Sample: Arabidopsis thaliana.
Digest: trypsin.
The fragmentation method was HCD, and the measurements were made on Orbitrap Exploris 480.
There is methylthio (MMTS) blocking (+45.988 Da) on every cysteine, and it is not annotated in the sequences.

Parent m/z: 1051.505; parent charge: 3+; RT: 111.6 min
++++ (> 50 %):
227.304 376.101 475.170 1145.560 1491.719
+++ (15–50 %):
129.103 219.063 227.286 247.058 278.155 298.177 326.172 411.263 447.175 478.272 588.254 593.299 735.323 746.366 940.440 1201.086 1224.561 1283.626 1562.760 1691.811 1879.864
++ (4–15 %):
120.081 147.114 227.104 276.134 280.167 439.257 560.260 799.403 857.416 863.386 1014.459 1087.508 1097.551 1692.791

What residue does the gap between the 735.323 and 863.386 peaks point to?
The spacing of 128.063 matches glutamine (Q), whose residue mass is 128.059.

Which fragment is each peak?
147.114 = y1, 278.155 = y2, 478.272 = y4, 593.299 = y5, 857.416 = y7, 1087.508 = y9, 1224.561 = y10, 1491.719 = y13, 746.366 = y13²⁺, 1562.760 = y14, 1691.811 = y15, 1879.864 = y17, 940.440 = y17²⁺, 1145.560 = y21²⁺, 247.058 = b2, 376.101 = b3, 475.170 = b4, 588.254 = b5, 735.323 = b6, 863.386 = b7, 129.103 = y1-H2O, 1201.086 = y22-NH3²⁺, 219.063 = a2, 447.175 = a4, 560.260 = a5, 227.104 = PE internal, 276.134 = FQ internal, 280.167 = PSL-H2O internal, 298.177 = PSL internal, 326.172 = PEV internal, 411.263 = PSLI internal, 439.257 = PEVL internal, 120.081 = imm. F

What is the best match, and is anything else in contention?
CPEVLFQPSLIGMEAPGIHETTYN(deam)SIMK (prob. 0.90)